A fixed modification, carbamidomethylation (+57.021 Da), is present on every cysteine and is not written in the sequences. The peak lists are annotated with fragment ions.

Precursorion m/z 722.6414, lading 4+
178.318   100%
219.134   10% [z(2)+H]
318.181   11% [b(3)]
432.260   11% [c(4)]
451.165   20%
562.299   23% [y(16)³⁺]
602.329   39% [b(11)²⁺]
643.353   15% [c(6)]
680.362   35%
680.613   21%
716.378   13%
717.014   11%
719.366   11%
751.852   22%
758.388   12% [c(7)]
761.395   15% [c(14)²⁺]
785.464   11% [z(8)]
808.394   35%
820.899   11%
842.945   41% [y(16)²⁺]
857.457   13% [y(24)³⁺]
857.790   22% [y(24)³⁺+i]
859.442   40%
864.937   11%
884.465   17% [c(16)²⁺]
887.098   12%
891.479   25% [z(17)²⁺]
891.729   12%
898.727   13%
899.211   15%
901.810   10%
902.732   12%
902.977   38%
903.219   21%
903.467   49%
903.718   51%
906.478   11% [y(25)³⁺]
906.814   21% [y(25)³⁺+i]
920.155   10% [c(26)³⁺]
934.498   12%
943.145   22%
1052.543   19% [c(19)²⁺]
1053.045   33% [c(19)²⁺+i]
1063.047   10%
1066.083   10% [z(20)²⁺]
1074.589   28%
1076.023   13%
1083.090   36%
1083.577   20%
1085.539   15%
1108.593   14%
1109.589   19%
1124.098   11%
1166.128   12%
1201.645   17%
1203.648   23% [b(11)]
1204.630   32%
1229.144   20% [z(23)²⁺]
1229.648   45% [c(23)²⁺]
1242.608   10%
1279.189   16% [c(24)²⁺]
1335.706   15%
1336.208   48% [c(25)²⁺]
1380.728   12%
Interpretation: AVFPNPDHVLLPGM[Oxidation]FVHAQLLAGVNSK (0.98)
Precursor mass error: +5.2 ppm; Intensity explained: 38%; Bond coverage: 14 of 26

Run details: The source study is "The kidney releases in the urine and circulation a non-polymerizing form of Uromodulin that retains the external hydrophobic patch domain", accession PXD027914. Sample conditions: organism: Homo sapiens; method: Orbitrap Fusion Lumos, trypsin digest, EThcD. The protease here was trypsin. Fragmentation mode: EThcD.